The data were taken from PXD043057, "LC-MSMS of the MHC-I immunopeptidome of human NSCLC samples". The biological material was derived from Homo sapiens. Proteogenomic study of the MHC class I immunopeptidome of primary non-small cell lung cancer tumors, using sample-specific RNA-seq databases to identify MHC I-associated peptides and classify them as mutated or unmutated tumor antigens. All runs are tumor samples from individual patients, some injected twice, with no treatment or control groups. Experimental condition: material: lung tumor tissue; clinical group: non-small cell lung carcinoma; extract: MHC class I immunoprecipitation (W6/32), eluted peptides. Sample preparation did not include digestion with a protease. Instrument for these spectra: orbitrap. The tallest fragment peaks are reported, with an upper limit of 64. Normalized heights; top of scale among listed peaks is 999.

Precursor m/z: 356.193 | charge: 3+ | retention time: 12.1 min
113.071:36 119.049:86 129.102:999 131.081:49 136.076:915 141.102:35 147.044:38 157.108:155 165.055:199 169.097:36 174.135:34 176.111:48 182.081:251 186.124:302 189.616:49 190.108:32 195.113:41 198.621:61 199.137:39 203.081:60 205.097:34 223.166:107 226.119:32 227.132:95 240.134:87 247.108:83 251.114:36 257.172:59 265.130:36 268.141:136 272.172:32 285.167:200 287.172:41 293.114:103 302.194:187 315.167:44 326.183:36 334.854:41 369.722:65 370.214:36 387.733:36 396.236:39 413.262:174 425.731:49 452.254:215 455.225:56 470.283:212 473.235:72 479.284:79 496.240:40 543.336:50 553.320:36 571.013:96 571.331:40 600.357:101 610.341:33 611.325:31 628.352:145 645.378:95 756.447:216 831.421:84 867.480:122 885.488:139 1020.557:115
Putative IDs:
- RQKGTGKEY (prob. 99%)
Backbone bonds with an ion: 7 of 8 | Source protein: Death-associated protein kinase 3 (DAPK3, O43293) | Residues: 31-39 | Organism: Homo sapiens
Annotation: {"immonium Y": 136.08, "y1": 182.08, "int KG": 186.12, "b3-NH3²⁺": 198.62, "b4-NH3²⁺": 227.13, "a2": 257.17, "b2-NH3": 268.14, "b2": 285.17, "int KGT": 287.17, "y2-H2O": 293.11, "int GKE": 315.17, "b7-H2O²⁺": 369.72, "b7-NH3²⁺": 370.21, "b3-NH3": 396.24, "b3": 413.26, "b4": 470.28, "y4": 496.24, "a5": 543.34, "b5-H2O": 553.32, "b5": 571.33, "a6": 600.36, "b6-H2O": 610.34, "b6-NH3": 611.33, "b6": 628.35, "b7": 756.45, "b8-H2O": 867.48, "b8": 885.49}